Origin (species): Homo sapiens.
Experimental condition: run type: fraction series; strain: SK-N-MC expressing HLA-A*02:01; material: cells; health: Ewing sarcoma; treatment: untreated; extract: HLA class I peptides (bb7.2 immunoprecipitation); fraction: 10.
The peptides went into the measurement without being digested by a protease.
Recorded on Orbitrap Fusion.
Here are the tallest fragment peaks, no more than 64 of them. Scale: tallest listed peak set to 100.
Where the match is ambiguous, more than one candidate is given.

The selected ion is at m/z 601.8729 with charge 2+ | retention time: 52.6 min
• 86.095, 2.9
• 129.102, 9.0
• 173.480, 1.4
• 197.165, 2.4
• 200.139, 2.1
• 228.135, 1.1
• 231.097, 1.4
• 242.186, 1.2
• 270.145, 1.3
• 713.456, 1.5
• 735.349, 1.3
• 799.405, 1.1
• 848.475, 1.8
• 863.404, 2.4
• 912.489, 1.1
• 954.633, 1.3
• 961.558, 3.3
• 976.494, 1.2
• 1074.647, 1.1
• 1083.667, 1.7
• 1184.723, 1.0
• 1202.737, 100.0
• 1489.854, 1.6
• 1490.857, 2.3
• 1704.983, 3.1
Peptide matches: {"KIISSIKALET": 0.90}
Mods: none | Calculated mass: 1201.7282 Da | Precursor error: +2.5 ppm | Share of listed intensity explained: 77% | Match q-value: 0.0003 | Protein: Ephrin type-A receptor 3 (EPHA3, P29320) | Position in protein: 964-974 | Observed mass: 1201.731 Da
Ion assignments:
86.095: L/I immonium
231.097: y2-H2O
242.186: b2
848.475: y8
954.633: b9
961.558: y9
1074.647: y10
1083.667: b10
1202.737: prec